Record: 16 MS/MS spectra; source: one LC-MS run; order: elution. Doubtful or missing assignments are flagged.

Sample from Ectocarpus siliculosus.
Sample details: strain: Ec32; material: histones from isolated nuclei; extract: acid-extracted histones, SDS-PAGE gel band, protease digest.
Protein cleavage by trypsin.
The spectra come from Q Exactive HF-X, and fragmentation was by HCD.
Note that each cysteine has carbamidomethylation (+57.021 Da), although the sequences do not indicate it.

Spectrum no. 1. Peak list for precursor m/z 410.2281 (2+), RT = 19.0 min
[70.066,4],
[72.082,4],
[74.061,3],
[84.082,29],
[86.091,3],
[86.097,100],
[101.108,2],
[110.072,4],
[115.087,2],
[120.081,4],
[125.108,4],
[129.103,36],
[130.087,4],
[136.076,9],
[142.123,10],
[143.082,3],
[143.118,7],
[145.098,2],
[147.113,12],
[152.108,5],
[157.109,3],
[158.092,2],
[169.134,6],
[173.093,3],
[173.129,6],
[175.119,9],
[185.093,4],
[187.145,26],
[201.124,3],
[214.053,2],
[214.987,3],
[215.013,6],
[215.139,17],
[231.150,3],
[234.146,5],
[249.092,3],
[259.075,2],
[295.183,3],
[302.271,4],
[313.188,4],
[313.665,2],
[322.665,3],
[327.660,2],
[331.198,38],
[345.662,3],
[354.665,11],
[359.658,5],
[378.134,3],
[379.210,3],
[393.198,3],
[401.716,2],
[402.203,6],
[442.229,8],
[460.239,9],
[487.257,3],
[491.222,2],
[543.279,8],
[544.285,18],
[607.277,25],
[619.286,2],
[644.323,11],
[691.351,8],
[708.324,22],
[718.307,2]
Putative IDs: {"KFGGPSAR": "90%"}
PTMs: none
Calculated mass: 818.4399 Da
Peak identities:
* 175.119 = y1
* 544.285 = y6
* 691.351 = y7
* 487.257 = b5
* 157.109 = y1-H2O
* 158.092 = y1-NH3
* 101.108 = a1
* 401.716 = parent-NH3^2
* 70.066 = P immonium
* 84.082 = K-NH3 immonium
* 120.081 = F immonium
Likely co-fragmented peptide: LTM[Oxidation]EPSK, 2+, precursor 411.21. Ions: y1 147.113, b2 215.139, y2 234.146, y3 331.198, y4 460.239, y5 607.277, y6 708.324

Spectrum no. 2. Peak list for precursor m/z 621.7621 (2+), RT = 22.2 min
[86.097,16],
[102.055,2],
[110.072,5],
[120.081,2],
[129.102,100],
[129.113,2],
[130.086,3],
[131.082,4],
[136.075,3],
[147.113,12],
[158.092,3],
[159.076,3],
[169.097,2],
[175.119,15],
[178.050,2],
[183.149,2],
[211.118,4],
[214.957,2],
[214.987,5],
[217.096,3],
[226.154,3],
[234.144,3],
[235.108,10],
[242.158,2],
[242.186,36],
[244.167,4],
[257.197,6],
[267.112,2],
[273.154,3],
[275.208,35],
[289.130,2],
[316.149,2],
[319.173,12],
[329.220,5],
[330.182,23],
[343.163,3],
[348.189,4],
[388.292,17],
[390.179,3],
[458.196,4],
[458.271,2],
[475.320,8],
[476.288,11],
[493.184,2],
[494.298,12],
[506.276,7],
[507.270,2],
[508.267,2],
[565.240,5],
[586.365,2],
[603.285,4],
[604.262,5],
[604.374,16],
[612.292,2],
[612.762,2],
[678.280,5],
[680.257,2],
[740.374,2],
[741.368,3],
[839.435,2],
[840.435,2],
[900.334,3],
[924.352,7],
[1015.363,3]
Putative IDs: {"ARDGYDMDGSR": "90%"}
PTMs: none
Calculated mass: 1241.5095 Da
Peak identities:
* 175.119 = y1
* 319.173 = y3
* 565.240 = y5
* 680.257 = y6
* 900.334 = y8
* 1015.363 = y9
* 678.280 = b6
* 924.352 = b8
* 158.092 = y1-NH3
* 211.118 = b2-NH3
* 612.762 = parent-H2O^2
* 129.113 = R immonium
* 136.075 = Y immonium

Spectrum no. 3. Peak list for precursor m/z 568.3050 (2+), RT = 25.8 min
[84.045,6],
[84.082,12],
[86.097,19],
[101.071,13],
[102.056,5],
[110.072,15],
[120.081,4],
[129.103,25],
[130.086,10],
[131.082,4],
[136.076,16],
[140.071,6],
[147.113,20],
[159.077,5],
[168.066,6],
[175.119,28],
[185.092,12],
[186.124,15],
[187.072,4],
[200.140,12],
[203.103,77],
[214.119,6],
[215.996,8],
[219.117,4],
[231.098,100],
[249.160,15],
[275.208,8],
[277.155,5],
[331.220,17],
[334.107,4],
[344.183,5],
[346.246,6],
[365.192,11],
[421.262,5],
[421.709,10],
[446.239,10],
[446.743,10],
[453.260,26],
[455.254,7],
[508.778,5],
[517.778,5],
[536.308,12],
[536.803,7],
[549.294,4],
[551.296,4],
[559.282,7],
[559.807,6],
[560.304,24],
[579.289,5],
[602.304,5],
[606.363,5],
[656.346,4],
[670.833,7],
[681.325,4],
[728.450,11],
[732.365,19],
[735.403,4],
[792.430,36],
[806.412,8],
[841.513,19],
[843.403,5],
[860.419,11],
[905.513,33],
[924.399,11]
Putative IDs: {"TELGEM[Oxidation]IAKK": "99%"}
PTMs: oxidation on M6
Calculated mass: 1134.5955 Da
Peak identities:
* 147.113 = y1
* 275.208 = y2
* 346.246 = y3
* 606.363 = y5
* 735.403 = y6
* 792.430 = y7
* 905.513 = y8
* 453.260 = y8^2
* 517.778 = y9^2
* 231.098 = b2
* 344.183 = b3
* 129.103 = y1-H2O
* 130.086 = y1-NH3
* 841.513 = y8-CH4SO
* 421.262 = y8-CH4SO^2
* 508.778 = y9-H2O^2
* 203.103 = a2
* 536.308 = parent-CH4SO^2
* 159.077 = internal GE-CO
* 187.072 = internal GE
* 200.140 = internal AK
* 334.107 = internal GEM[Oxidation]
* 84.045 = E-H2O immonium
* 84.082 = K-NH3 immonium
* 86.097 = L/I immonium
* 102.056 = E immonium

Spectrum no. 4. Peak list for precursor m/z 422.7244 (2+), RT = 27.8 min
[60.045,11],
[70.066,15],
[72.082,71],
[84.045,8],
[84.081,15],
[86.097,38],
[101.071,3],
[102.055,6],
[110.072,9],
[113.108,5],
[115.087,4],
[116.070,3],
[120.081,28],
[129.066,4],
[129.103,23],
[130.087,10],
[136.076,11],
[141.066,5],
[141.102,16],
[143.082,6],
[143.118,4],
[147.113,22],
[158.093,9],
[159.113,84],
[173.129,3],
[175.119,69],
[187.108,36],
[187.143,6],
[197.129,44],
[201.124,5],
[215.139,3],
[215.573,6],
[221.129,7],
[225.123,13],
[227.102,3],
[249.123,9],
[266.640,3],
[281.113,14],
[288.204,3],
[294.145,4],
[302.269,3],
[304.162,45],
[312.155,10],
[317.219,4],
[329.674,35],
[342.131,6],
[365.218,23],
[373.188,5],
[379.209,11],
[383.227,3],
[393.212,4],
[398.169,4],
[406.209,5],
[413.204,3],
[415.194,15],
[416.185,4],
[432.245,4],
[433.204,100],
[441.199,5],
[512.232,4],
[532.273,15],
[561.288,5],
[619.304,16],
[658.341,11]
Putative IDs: {"VSPEDVAK": "99%"}
PTMs: none
Calculated mass: 843.4338 Da
Peak identities:
* 147.113 = y1
* 317.219 = y3
* 432.245 = y4
* 561.288 = y5
* 658.341 = y6
* 329.674 = y6^2
* 373.188 = y7^2
* 187.108 = b2
* 413.204 = b4
* 129.103 = y1-H2O
* 130.087 = y1-NH3
* 201.124 = y2-NH3
* 159.113 = a2
* 342.131 = internal PED
* 441.199 = internal PEDV
* 512.232 = internal PEDVA
* 60.045 = S immonium
* 70.066 = P immonium
* 72.082 = V immonium
* 84.045 = E-H2O immonium
* 84.081 = K-NH3 immonium
* 102.055 = E immonium

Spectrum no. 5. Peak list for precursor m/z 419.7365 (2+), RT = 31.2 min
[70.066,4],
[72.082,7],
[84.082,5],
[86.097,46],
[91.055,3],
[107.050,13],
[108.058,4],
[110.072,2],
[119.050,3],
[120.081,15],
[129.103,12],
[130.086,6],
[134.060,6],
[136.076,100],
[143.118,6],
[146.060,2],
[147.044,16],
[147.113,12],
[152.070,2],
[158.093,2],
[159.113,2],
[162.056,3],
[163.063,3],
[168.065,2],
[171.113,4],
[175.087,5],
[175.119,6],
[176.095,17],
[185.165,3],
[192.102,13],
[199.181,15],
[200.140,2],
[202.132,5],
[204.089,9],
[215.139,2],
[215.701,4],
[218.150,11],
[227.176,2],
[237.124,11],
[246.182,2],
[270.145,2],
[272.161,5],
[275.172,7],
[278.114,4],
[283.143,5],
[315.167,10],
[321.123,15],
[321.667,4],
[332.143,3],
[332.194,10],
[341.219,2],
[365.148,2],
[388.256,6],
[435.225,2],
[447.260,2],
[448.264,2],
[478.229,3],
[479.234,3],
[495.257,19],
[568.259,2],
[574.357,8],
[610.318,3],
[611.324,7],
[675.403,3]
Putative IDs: {"YTSVLGAK": "99%"}
PTMs: none
Calculated mass: 837.4596 Da
Peak identities:
* 147.113 = y1
* 218.150 = y2
* 275.172 = y3
* 388.256 = y4
* 574.357 = y6
* 675.403 = y7
* 129.103 = y1-H2O
* 130.086 = y1-NH3
* 200.140 = y2-H2O
* 237.124 = a2
* 143.118 = internal LG-CO
* 171.113 = internal LG
* 341.219 = internal VLGA
* 72.082 = V immonium
* 84.082 = K-NH3 immonium
* 86.097 = L/I immonium
* 136.076 = Y immonium

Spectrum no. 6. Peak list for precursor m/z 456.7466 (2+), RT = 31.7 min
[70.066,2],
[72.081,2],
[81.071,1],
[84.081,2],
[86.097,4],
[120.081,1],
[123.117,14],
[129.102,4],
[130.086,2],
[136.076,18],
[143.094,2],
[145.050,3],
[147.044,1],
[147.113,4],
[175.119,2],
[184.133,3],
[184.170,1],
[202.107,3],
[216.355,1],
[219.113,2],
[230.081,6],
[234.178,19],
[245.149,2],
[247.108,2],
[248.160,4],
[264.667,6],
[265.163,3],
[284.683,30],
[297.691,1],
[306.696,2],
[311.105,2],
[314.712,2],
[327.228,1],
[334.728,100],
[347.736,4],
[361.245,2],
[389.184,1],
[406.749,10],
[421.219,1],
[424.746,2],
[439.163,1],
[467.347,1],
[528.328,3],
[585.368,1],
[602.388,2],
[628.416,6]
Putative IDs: {"YM[Oxidation]QILTK": "90%"}
PTMs: oxidation on M2
Calculated mass: 911.4786 Da
Peak identities:
* 147.113 = y1
* 248.160 = y2
* 361.245 = y3
* 602.388 = y5
* 311.105 = b2
* 439.163 = b3
* 129.102 = y1-H2O
* 130.086 = y1-NH3
* 585.368 = y5-NH3
* 247.108 = b2-CH4SO
* 424.746 = parent-CH4SO^2
* 84.081 = K-NH3 immonium
* 86.097 = L/I immonium
* 136.076 = Y immonium

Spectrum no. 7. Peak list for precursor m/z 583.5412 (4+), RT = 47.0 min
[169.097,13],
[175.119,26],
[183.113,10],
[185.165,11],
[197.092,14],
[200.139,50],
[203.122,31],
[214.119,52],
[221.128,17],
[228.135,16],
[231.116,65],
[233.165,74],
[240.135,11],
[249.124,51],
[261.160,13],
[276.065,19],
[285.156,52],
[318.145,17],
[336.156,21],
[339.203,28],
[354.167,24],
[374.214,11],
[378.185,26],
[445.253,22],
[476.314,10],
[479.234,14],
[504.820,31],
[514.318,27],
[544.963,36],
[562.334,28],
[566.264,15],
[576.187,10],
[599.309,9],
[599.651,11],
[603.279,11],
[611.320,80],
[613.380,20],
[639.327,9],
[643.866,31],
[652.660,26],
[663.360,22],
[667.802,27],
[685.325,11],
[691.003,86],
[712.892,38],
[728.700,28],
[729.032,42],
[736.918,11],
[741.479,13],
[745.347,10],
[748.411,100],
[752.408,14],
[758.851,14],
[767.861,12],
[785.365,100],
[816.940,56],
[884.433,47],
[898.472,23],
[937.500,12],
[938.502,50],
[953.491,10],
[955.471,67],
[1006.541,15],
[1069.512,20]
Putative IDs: {"FLDCYHAVYRPVVEHAAQR": "99%"}
PTMs: only the fixed ones
Calculated mass: 2330.1379 Da
Peak identities:
* 175.119 = y1
* 374.214 = y3
* 445.253 = y4
* 1006.541 = y9
* 663.360 = y11^2
* 712.892 = y12^2
* 748.411 = y13^2
* 816.940 = y14^2
* 544.963 = y14^3
* 898.472 = y15^2
* 652.660 = y16^3
* 691.003 = y17^3
* 728.700 = y18^3
* 261.160 = b2
* 233.165 = a2
* 576.187 = internal DCYH
* 729.032 = y18^3 isotope

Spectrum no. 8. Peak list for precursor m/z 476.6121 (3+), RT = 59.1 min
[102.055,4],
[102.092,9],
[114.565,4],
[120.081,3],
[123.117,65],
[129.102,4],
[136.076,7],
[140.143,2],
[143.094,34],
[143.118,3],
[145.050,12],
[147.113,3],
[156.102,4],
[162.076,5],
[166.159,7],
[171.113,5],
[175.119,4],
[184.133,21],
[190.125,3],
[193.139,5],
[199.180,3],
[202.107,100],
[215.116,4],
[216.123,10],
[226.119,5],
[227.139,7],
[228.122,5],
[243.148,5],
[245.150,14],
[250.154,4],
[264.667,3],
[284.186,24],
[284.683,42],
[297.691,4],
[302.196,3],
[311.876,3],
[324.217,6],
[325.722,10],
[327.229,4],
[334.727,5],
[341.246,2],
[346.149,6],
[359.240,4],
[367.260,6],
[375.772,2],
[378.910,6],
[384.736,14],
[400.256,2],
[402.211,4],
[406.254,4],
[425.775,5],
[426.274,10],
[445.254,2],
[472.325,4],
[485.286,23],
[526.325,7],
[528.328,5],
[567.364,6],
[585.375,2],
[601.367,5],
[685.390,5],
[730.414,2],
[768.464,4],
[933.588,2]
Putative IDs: {"KASILNAEELLAR": "90%"}
PTMs: none
Calculated mass: 1426.8144 Da
Peak identities:
* 175.119 = y1
* 359.240 = y3
* 472.325 = y4
* 601.367 = y5
* 730.414 = y6
* 400.256 = b4
* 102.055 = E immonium

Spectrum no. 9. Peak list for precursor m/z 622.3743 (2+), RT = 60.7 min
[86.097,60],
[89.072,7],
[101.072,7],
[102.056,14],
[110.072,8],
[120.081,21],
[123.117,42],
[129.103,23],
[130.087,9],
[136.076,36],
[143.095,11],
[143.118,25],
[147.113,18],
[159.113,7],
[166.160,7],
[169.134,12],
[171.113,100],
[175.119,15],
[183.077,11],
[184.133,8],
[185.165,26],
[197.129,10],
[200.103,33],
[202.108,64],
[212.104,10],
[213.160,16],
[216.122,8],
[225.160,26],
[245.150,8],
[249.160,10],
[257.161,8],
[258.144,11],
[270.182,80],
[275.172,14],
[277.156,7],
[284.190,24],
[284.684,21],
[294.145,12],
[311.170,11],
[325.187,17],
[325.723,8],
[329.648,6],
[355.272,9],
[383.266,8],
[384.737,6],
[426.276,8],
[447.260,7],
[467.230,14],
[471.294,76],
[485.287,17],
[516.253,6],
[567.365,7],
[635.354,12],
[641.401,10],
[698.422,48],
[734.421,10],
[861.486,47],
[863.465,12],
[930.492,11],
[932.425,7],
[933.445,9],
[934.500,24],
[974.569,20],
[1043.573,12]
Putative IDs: {"VAVLYGGLPVQK": "99%"}
PTMs: none
Calculated mass: 1242.7336 Da
Peak identities:
* 147.113 = y1
* 275.172 = y2
* 471.294 = y4
* 641.401 = y6
* 698.422 = y7
* 861.486 = y8
* 974.569 = y9
* 171.113 = b2
* 270.182 = b3
* 383.266 = b4
* 129.103 = y1-H2O
* 130.087 = y1-NH3
* 257.161 = y2-H2O
* 258.144 = y2-NH3
* 143.118 = a2
* 355.272 = a4
* 169.134 = internal PV-CO
* 185.165 = internal VL-CO
* 197.129 = internal PV
* 213.160 = internal VL
* 249.160 = internal LY-CO
* 277.156 = internal LY
* 325.187 = internal PVQ
* 447.260 = internal AVLY
* 86.097 = L/I immonium
* 101.072 = Q immonium
* 136.076 = Y immonium

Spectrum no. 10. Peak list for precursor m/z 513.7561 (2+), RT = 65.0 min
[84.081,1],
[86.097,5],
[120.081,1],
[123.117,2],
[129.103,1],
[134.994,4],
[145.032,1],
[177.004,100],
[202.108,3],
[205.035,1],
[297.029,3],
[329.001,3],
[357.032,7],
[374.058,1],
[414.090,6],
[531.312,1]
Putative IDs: {"VFWENFGK": "60%", "anything else": "40%"}
Peak identities:
* 129.103 = y1-H2O
* 84.081 = K-NH3 immonium
* 120.081 = F immonium

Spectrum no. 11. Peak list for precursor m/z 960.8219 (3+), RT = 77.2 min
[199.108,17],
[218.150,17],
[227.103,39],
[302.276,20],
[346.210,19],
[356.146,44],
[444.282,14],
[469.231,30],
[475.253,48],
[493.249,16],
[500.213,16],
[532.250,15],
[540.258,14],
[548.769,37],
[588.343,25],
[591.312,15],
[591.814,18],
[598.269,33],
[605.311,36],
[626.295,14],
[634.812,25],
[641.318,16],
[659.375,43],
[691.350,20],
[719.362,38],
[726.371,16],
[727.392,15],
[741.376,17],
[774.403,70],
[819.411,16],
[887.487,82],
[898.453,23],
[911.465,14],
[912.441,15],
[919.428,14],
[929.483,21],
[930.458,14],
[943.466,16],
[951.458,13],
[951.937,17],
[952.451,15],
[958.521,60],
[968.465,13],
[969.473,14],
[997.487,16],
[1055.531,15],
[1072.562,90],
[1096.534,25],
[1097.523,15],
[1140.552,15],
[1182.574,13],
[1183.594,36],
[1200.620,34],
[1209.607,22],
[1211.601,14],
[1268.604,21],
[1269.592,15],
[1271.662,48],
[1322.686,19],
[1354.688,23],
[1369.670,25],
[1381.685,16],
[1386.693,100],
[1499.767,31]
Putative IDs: {"ATPEEIEKNQQLIDAQNALDAIEQAK": "99%"}
PTMs: none
Calculated mass: 2879.4512 Da
Peak identities:
* 218.150 = y2
* 346.210 = y3
* 475.253 = y4
* 588.343 = y5
* 659.375 = y6
* 774.403 = y7
* 887.487 = y8
* 958.521 = y9
* 1072.562 = y10
* 1200.620 = y11
* 1271.662 = y12
* 1386.693 = y13
* 1499.767 = y14
* 1354.688 = y24^2
* 641.318 = b6
* 898.453 = b8
* 1140.552 = b10
* 1268.604 = b11
* 634.812 = b11^2
* 1381.685 = b12
* 691.350 = b12^2
* 997.487 = b18^2
* 1055.531 = y10-NH3
* 1183.594 = y11-NH3
* 591.814 = y11-H2O^2
* 1369.670 = y13-NH3
* 741.376 = y14-H2O^2
* 626.295 = b11-NH3^2
* 199.108 = internal TP
* 227.103 = internal PE
* 356.146 = internal PEE
* 469.231 = internal PEEI
* 598.269 = internal PEEIE
* 726.371 = internal PEEIEK

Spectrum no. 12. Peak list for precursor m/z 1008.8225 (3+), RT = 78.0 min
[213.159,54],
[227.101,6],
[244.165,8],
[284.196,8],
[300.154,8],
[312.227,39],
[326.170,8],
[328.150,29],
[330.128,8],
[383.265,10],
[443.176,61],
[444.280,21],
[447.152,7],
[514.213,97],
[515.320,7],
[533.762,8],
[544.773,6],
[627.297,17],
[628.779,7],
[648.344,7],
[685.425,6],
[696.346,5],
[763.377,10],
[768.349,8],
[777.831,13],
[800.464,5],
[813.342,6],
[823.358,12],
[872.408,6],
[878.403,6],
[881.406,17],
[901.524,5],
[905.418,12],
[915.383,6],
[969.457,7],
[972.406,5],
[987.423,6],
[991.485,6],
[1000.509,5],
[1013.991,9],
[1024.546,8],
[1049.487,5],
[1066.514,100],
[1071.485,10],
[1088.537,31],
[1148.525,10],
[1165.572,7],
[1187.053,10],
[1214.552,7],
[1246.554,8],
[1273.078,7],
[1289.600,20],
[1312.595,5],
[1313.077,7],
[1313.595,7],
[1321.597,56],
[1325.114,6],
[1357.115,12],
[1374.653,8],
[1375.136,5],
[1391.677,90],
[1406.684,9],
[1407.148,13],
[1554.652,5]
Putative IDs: {"VLVAPGDSGSDERGPGGAWQPLDDVIM[Oxidation]GGR": "90%"}
PTMs: oxidation on M27
Calculated mass: 3023.4407 Da
Peak identities:
* 648.344 = y6
* 763.377 = y7
* 878.403 = y8
* 991.485 = y9
* 1088.537 = y10
* 544.773 = y10^2
* 1013.991 = y19^2
* 1187.053 = y23^2
* 1273.078 = y25^2
* 1321.597 = y26^2
* 1357.115 = y27^2
* 213.159 = b2
* 312.227 = b3
* 383.265 = b4
* 1024.546 = y10-CH4SO
* 1289.600 = y26-CH4SO^2
* 1312.595 = y26-H2O^2
* 1313.077 = y26-NH3^2
* 1325.114 = y27-CH4SO^2
* 284.196 = internal LVA
* 326.170 = internal PLD
* 330.128 = internal DDV

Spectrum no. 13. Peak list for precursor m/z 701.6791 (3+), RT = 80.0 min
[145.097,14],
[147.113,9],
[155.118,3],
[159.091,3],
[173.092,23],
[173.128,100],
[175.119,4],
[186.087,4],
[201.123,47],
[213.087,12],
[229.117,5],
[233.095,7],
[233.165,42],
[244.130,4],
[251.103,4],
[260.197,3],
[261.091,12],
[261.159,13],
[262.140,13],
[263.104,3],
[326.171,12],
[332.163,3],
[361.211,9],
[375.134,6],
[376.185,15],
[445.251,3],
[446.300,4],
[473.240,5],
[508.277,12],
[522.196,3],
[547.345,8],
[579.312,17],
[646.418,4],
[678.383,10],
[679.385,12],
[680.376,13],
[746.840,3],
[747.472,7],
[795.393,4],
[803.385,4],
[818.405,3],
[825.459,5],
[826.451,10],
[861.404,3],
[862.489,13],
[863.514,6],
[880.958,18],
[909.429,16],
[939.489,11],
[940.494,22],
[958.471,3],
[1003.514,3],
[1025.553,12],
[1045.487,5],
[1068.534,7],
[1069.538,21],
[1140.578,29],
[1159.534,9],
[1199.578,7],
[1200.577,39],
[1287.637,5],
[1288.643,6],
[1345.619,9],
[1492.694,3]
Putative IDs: {"TALPDLFWNSYDYRVDK": "99%"}
PTMs: none
Calculated mass: 2102.0109 Da
Peak identities:
* 147.113 = y1
* 262.140 = y2
* 361.211 = y3
* 680.376 = y5
* 795.393 = y6
* 958.471 = y7
* 1045.487 = y8
* 1159.534 = y9
* 1345.619 = y10
* 1492.694 = y11
* 746.840 = y11^2
* 803.385 = y12^2
* 909.429 = y14^2
* 173.092 = b2
* 244.130 = y2-H2O
* 145.097 = a2
* 159.091 = W immonium
Likely co-fragmented peptide: LFDYDTVTSVLK, 2+, precursor 700.87. Ions: y2 260.197, b2 261.159, b3 376.185, y4 446.300, y5 547.345, y6 646.418, y8 862.489, y9 1025.553, y10 1140.578

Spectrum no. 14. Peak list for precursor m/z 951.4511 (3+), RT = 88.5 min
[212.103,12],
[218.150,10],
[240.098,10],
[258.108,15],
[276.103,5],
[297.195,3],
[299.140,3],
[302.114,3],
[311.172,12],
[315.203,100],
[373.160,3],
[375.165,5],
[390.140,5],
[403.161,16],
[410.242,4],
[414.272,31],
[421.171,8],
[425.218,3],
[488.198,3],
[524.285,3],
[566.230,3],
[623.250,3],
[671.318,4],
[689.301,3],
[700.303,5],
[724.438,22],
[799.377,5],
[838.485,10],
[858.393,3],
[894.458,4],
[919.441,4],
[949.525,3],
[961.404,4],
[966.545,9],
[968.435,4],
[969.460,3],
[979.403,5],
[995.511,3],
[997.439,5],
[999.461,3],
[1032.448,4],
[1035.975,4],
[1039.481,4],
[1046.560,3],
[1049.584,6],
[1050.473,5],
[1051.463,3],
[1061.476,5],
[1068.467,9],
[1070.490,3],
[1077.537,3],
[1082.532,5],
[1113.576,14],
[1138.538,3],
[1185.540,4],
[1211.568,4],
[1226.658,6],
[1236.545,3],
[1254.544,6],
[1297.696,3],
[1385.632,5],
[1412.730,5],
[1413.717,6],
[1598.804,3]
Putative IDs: {"EQYYGGPTTAWWDAIM[Oxidation]QNPNVVPAK": "99%"}
PTMs: oxidation on M16
Calculated mass: 2851.3276 Da
Peak identities:
* 218.150 = y2
* 315.203 = y3
* 414.272 = y4
* 724.438 = y7
* 838.485 = y8
* 966.545 = y9
* 1113.576 = y10
* 1226.658 = y11
* 1297.696 = y12
* 1412.730 = y13
* 1598.804 = y14
* 258.108 = b2
* 421.171 = b3
* 1068.467 = b10
* 1254.544 = b11
* 297.195 = y3-H2O
* 240.098 = b2-H2O
* 403.161 = b3-H2O
* 566.230 = b4-H2O
* 623.250 = b5-H2O
* 1236.545 = b11-H2O
* 212.103 = internal NP
* 276.103 = internal M[Oxidation]Q
* 302.114 = internal WD
* 311.172 = internal PNV
* 375.165 = internal YGGP
* 410.242 = internal PNVV
* 425.218 = internal NPNV

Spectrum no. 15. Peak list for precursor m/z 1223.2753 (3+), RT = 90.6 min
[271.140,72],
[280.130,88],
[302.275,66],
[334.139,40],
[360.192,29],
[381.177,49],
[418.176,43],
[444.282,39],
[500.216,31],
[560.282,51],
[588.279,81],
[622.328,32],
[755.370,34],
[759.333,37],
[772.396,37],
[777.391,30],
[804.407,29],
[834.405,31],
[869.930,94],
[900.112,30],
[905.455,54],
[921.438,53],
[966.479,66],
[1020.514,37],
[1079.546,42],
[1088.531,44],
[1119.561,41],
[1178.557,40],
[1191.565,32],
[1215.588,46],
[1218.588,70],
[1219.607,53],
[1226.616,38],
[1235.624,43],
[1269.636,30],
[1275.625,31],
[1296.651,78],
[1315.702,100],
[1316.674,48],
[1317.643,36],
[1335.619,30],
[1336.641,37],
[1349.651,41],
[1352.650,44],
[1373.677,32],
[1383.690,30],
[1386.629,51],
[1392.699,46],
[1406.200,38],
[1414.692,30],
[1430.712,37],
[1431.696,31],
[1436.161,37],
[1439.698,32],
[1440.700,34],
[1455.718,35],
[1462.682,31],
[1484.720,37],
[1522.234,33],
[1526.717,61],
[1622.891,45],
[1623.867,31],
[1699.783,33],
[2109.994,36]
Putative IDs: {"AAQM[Oxidation]GILALM[Oxidation]VHEELNNKPYVINDLVGASYTFN": "90%"}
PTMs: oxidation on M4 and oxidation on M10
Calculated mass: 3666.8062 Da
Peak identities:
* 280.130 = y2
* 381.177 = y3
* 759.333 = y7
* 271.140 = b3
* 418.176 = b4
* 588.279 = b6
* 772.396 = b8
* 1526.717 = b14
* 1191.565 = y21-H2O^2
* 1439.698 = y25-H2O^2
* 755.370 = b8-NH3
* 1119.561 = b20-H2O^2
* 560.282 = a6
* 360.192 = internal LM[Oxidation]V

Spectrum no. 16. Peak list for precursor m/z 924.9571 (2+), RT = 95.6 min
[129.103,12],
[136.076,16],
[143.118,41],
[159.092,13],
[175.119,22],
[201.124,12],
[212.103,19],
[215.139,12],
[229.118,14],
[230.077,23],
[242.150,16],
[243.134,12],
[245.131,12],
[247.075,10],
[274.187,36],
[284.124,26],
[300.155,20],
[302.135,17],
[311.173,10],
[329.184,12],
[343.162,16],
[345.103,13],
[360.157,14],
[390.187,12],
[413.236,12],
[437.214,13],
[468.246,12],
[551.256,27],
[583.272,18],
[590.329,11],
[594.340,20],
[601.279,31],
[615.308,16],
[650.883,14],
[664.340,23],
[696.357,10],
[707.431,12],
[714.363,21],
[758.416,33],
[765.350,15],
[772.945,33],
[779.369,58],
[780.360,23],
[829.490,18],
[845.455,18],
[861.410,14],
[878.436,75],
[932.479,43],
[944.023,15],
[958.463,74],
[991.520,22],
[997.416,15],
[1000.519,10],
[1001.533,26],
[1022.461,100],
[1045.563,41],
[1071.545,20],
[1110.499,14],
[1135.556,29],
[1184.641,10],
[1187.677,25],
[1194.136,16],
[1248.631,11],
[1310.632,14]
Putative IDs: {"DSVLDALLPYM[Oxidation]PEDVR": "90%"}
PTMs: oxidation on M11
Calculated mass: 1847.8975 Da
Peak identities:
* 175.119 = y1
* 274.187 = y2
* 615.308 = y5
* 1022.461 = y8
* 1135.556 = y9
* 1248.631 = y10
* 302.135 = b3
* 601.279 = b6
* 714.363 = b7
* 861.410 = y7-CH4SO
* 958.463 = y8-CH4SO
* 1071.545 = y9-CH4SO
* 284.124 = b3-H2O
* 583.272 = b6-H2O
* 696.357 = b7-H2O
* 300.155 = internal LDA
* 413.236 = internal LDAL
* 136.076 = Y immonium